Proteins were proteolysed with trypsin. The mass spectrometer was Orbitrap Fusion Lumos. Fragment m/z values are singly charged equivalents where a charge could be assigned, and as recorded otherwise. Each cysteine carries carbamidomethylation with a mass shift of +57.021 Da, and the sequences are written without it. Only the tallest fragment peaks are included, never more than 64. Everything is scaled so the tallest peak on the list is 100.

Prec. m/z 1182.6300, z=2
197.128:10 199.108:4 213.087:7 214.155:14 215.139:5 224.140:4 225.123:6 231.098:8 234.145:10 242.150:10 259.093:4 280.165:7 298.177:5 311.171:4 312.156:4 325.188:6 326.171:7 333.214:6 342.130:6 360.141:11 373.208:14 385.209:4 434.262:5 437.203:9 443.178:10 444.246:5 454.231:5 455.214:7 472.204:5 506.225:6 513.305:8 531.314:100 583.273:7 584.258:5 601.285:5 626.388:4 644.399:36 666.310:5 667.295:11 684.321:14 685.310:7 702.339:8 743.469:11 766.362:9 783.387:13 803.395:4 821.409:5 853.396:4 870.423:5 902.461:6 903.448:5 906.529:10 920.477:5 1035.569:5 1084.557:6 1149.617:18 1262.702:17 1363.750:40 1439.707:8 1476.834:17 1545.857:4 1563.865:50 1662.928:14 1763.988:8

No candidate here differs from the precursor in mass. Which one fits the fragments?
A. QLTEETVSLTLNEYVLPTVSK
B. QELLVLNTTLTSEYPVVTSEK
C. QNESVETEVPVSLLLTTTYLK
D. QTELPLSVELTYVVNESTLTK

Answer: A

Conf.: confident
Ion assignments:
y2: 234.145
y3: 333.214
y4: 434.262
y5: 531.314
y6: 644.399
y7: 743.469
y8: 906.529
y9: 1035.569
y10: 1149.617
y11: 1262.702
y12: 1363.750
y13: 1476.834
y14: 1563.865
y15: 1662.928
y16: 1763.988
b2: 242.150
b5: 601.285
b6: 702.339
y5-H2O: 513.305
y6-H2O: 626.388
y14-H2O: 1545.857
b2-H2O: 224.140
b2-NH3: 225.123
b3-H2O: 325.188
b3-NH3: 326.171
b4-H2O: 454.231
b4-NH3: 455.214
b5-H2O: 583.273
b5-NH3: 584.258
b6-H2O: 684.321
b6-NH3: 685.310
b7-H2O: 783.387
b8-H2O: 870.423
b10-H2O: 1084.557
a2: 214.155
internal LT-H2O: 197.128
internal PT: 199.108
internal TE-H2O: 213.087
internal LT: 215.139
internal TE: 231.098
internal EE: 259.093
internal PTV-H2O: 280.165
internal PTV: 298.177
internal TEE-H2O: 342.130
internal TEE: 360.141
internal PTVS: 385.209
internal NEYV: 506.225